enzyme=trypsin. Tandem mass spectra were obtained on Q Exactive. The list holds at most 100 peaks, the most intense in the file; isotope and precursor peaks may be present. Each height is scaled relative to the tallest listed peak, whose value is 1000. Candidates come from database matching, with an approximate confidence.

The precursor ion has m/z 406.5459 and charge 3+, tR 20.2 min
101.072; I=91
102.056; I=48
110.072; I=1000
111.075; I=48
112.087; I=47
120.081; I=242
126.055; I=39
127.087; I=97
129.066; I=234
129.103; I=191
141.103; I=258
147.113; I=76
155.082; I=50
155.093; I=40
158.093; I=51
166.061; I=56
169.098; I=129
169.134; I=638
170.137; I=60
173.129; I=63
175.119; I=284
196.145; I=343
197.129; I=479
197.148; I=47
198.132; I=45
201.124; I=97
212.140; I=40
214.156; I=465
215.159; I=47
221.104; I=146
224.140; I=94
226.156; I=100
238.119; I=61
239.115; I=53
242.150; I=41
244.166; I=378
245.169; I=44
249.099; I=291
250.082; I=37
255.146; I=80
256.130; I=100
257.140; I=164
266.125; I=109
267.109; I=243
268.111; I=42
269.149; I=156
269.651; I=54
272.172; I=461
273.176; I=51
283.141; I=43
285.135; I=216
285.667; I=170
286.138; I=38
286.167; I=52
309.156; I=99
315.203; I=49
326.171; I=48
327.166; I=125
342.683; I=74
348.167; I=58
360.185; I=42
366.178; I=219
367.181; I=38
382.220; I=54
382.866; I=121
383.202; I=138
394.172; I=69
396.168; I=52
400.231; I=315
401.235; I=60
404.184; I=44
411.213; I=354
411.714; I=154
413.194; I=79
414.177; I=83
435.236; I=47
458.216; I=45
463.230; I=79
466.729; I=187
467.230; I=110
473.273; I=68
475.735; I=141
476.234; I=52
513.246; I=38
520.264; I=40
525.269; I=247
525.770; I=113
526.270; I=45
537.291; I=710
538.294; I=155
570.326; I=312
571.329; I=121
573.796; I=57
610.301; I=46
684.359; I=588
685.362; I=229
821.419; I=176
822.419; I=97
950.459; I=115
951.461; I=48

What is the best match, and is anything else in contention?
APVEHFHQPR
Est. probability: 99%

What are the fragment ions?
101.07 = immonium Q | 102.06 = immonium E | 110.07 = immonium H | 111.08 = immonium H isotope | 112.09 = immonium R-NH3 | 120.08 = immonium F | 141.10 = a2+ | 158.09 = y1-NH3+ | 169.10 = b2+ | 169.13 = int PV-CO | 170.14 = int PV-CO isotope | 175.12 = y1+ | 197.13 = int PV | 198.13 = int PV isotope | 239.12 = int EH-CO | 249.10 = int EH-H2O | 255.15 = y2-NH3+ | 257.14 = int HF-CO | 266.13 = int HQ | 267.11 = int EH | 268.11 = int EH isotope | 269.15 = y4++ | 269.65 = y4++ isotope | 272.17 = y2+ | 273.18 = y2+ isotope | 285.14 = int HF | 286.14 = int HF isotope | 326.17 = int PVE | 342.68 = y5++ | 348.17 = int VEH-H2O | 366.18 = int VEH | 367.18 = int VEH isotope | 382.22 = y3-H2O+ | 382.87 = y9+++ | 383.20 = y3-NH3+ | 396.17 = int EHF-H2O | 400.23 = y3+ | 401.24 = y3+ isotope | 411.21 = y6++ | 411.71 = y6++ isotope | 413.19 = int FHQ | 414.18 = int EHF | 463.23 = int PVEH | 466.73 = y7-H2O++ | 467.23 = y7-H2O++ isotope | 475.74 = y7++ | 476.23 = y7++ isotope | 513.25 = int VEHF | 520.26 = y4-NH3+ | 525.27 = y8++ | 525.77 = y8++ isotope | 526.27 = y8++ 2nd isotope | 537.29 = y4+ | 538.29 = y4+ isotope | 573.80 = y9++ | 610.30 = int PVEHF | 684.36 = y5+ | 685.36 = y5+ isotope | 821.42 = y6+ | 822.42 = y6+ isotope | 950.46 = y7+ | 951.46 = y7+ isotope